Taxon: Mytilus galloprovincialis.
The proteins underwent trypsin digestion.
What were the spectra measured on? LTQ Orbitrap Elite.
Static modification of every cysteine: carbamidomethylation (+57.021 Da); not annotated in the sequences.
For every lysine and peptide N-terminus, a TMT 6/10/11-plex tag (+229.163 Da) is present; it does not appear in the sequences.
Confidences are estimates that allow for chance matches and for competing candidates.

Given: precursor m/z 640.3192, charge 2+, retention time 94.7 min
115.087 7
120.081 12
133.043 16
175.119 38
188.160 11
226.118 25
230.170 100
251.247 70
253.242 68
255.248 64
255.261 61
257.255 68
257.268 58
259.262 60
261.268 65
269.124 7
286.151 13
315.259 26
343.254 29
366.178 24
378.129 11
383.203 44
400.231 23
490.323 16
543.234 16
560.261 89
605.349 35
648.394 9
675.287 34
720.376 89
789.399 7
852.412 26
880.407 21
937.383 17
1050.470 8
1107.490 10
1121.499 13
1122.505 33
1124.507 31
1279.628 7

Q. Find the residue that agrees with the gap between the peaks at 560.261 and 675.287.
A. Taking the difference yields 115.026, in agreement with aspartate (D), residue mass 115.027.

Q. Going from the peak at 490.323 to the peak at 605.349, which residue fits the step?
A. Difference 115.026, in line with aspartate (D) (residue mass 115.027).

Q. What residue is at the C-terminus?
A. Arginine [R].

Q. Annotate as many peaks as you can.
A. y1 at 175.119; y3 at 400.231; y4 at 560.261; y5 at 675.287; y7 at 937.383; b1 at 343.254; b2 at 490.323; b3 at 605.349; b4 at 720.376; b5 at 880.407; y2-NH3 at 286.151; y3-NH3 at 383.203; y4-NH3 at 543.234; a1 at 315.259; a5 at 852.412; prec at 1279.628; int FDD at 378.129; imm F at 120.081; imm C(cam) at 133.043; whole tag at 230.170

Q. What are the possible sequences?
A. LFDDCPQR, probability 0.99

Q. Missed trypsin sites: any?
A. None.

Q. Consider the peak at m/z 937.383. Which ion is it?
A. What appears at m/z 937.383 is y7, namely the last 7 residues (FDDCPQR), charge 1+.

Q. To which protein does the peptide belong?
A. Uncharacterized protein (MGAL_10B013248, A0A8B6HHL6), residues 611 to 618.